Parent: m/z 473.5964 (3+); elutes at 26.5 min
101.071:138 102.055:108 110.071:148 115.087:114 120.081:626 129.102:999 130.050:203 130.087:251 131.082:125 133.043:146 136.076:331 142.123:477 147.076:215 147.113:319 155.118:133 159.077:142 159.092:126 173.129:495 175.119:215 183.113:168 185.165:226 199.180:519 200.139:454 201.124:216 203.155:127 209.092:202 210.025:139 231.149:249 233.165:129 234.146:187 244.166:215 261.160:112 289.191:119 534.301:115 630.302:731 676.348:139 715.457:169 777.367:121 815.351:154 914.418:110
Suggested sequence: LLSATEKLEEASK - 0.85
Mods: none
Elemental formula: C61H107N15O23
Precursor error: +0.7 ppm
Backbone bonds with an ion: 3 of 12
Protein: Tropomyosin (RRG08_054684, A0AAE1B156)
Location: 76-88
Taxon: Elysia crispata
Assigned peaks:
147.113,y1 +K
234.146,y2 +S
676.348,y6
129.102,y1-H2O
130.087,y1-NH3
199.180,a2
102.055,immonium E

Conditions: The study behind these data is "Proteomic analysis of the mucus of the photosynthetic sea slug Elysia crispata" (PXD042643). Derived from Elysia crispata. Recorded for this sample: material: mucus; time: adult. Proteolytic enzyme: trypsin. The peptide ions were fragmented by HCD; the mass spectrometer was Q Exactive.